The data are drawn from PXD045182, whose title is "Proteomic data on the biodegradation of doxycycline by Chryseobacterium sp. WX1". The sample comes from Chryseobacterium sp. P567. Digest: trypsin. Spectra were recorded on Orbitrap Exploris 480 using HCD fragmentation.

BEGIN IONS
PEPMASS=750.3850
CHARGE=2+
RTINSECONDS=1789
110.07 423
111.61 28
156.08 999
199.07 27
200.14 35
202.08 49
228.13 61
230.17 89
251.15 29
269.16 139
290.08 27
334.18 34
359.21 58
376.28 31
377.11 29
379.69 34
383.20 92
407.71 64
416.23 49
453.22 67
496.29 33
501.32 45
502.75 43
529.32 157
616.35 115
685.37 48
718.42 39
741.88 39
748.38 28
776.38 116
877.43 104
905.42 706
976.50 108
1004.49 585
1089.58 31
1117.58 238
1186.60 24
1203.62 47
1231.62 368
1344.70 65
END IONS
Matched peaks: y1 (156.08), y2 (269.16), y3 (383.20), y4 (496.29), b1 (359.21), b2 (416.23), b3 (529.32), b4 (616.35), b5 (776.38), b6 (905.42), b7 (1004.49), b8 (1117.58), b9 (1231.62), b10 (1344.70), y2-18 (251.15), a3 (501.32), a5 (748.38), a6 (877.43), a7 (976.50), a8 (1089.58), a9 (1203.62), p-17(2+) (741.88), int IN-28 (200.14), int IN (228.13), int C(cam)E (290.08), int SC(cam)E (377.11), H immonium (110.07), cleaved tag (230.17)
Assignment: (tmt)-EGISC(cam)EVINIH
Match confidence: highly likely
Other candidates: none found
Mods: a TMT 6/10/11-plex tag on the N-terminus and carbamidomethylation on C5
Calculated monoisotopic mass: 1498.7653 Da
Mass error: -6.5 ppm
Intensity explained: 91%
Bond coverage: 10 of 10
Observed mass: 1498.755 Da
Peptide ends: one end was not made by the enzyme
Order taken from the database: none